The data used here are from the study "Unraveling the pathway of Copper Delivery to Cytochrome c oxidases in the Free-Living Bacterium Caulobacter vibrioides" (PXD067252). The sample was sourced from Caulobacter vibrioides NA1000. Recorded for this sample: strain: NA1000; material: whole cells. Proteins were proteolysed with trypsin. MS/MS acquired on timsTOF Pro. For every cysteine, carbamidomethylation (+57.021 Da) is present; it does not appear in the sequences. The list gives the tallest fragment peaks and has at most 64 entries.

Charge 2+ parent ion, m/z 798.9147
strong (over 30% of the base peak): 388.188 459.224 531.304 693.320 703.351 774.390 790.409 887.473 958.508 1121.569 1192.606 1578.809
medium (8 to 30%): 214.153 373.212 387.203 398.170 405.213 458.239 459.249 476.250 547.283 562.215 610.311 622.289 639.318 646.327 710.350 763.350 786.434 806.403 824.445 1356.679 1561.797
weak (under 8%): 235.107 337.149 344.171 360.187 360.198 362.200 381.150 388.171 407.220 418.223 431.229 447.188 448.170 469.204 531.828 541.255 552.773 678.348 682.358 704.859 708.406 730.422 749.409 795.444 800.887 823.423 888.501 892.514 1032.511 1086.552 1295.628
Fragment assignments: 418.223 y3; 531.304 y4; 646.327 y5; 703.351 y6; 774.390 y7; 887.473 y8; 958.508 y9; 1121.569 y10; 1192.606 y11; 678.348 y12²⁺; 405.213 b3; 476.250 b4; 639.318 b5; 710.350 b6; 823.423 b7; 344.171 y2-NH3; 552.773 y10-NH3²⁺; 387.203 b3-H2O; 388.188 b3-NH3; 458.239 b4-H2O; 459.224 b4-NH3; 622.289 b5-NH3; 693.320 b6-NH3; 806.403 b7-NH3; 214.153 a2; 682.358 a6; 795.444 a7; 235.107 internal YA; 398.170 internal YAY; 469.204 internal YAYA
First choice: QIYAYAIAGDLGWR
Posterior probability: 0.99
Formula: C75H109N19O20
Calculated mass: 1595.8096 Da
Mass error: +3.3 ppm
Backbone bonds with an ion: 10 of 13
Organism: Caulobacter vibrioides
Neutral mass: 1595.815 Da
Order not shown by the fragments: Q1-I2, G12-R14